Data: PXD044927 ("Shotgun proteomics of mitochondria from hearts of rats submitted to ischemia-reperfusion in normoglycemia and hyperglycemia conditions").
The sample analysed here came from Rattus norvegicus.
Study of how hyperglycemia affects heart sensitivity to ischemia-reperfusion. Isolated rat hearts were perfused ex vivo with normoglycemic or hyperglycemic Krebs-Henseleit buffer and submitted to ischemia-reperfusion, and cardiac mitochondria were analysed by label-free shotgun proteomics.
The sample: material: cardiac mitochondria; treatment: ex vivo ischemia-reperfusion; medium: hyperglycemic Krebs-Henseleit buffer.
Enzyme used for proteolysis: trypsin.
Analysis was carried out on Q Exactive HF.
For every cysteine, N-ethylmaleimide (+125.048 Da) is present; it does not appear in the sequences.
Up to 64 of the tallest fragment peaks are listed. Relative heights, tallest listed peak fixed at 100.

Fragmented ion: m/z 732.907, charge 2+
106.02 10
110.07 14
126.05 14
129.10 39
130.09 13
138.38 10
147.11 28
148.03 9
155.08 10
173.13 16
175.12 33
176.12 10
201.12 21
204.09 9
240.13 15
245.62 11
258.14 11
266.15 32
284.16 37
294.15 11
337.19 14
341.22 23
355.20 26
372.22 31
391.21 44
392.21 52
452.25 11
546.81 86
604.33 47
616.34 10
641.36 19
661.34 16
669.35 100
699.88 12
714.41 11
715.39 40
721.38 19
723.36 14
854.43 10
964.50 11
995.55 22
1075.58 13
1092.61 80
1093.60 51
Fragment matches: 147.11 y1 +K | 372.22 y3 +PQ | 641.36 y6 +PAT | 995.55 y9 +PEK | 1092.61 y10 +P | 546.81 y10^2+ | 201.12 b2 +VT | 1093.60 b11 | 129.10 y1-18 | 130.09 y1-17 | 258.14 y2-17 | 284.16 b3-18 | 355.20 b4-18 | 452.25 b5-18 | 1075.58 b11-18 | 173.13 a2 | 266.15 internal-APP
Suggested sequence: VTTAPPEKPATPQK
Posterior probability: 0.90
Molecular formula: C65H109N17O21
Theoretical neutral mass: 1463.7984 Da
Backbone bonds with an ion: 6 of 13
Protein match: Nascent polypeptide associated complex subunit alpha (Naca, M0R9L0)
Location: 1469-1482
Taxon: Rattus norvegicus
Precursor neutral mass: 1463.799 Da